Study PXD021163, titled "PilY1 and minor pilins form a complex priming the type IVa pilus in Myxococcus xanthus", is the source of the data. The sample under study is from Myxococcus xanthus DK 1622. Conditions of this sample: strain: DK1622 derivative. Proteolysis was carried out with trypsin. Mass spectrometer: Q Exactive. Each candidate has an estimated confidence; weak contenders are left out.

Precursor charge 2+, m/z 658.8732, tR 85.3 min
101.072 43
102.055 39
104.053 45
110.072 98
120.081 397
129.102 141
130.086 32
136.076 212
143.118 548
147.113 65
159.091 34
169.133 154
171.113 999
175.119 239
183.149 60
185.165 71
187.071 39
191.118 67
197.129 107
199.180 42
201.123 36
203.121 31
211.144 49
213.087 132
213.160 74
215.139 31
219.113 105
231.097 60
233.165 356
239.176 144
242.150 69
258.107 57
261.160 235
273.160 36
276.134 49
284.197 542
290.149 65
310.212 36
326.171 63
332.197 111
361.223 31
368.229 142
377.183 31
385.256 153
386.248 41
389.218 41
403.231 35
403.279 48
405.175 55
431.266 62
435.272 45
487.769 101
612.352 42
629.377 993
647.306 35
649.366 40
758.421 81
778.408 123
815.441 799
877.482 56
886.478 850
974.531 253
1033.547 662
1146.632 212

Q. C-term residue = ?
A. Residue: arginine (R).

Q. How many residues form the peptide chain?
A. 12 residues in total.

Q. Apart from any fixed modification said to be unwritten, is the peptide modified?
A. No, nothing to report.

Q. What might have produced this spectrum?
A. AVLFAGEPFPIR (0.99)

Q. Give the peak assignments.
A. [(102.055, "immonium E"), (120.081, "immonium F"), (143.118, "a2+"), (171.113, "b2+"), (175.119, "y1+"), (183.149, "internal-PI-CO"), (185.165, "internal-VL-CO"), (187.071, "internal-GE"), (191.118, "internal-FA-CO"), (211.144, "internal-PI"), (213.160, "internal-VL"), (219.113, "internal-FA"), (233.165, "internal-LF-CO"), (258.107, "internal-AGE"), (261.160, "internal-LF"), (276.134, "internal-FAG"), (284.197, "b3+"), (332.197, "internal-LFA"), (368.229, "y3-NH3+"), (385.256, "y3+"), (389.218, "internal-LFAG"), (405.175, "internal-FAGE"), (431.266, "b4+"), (612.352, "y5-NH3+"), (629.377, "y5+"), (758.421, "y6+"), (815.441, "y7+"), (886.478, "y8+"), (1033.547, "y9+"), (1146.632, "y10+")]

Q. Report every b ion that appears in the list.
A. b2, b3 and b4.

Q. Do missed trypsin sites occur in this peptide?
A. Missed cleavages: none.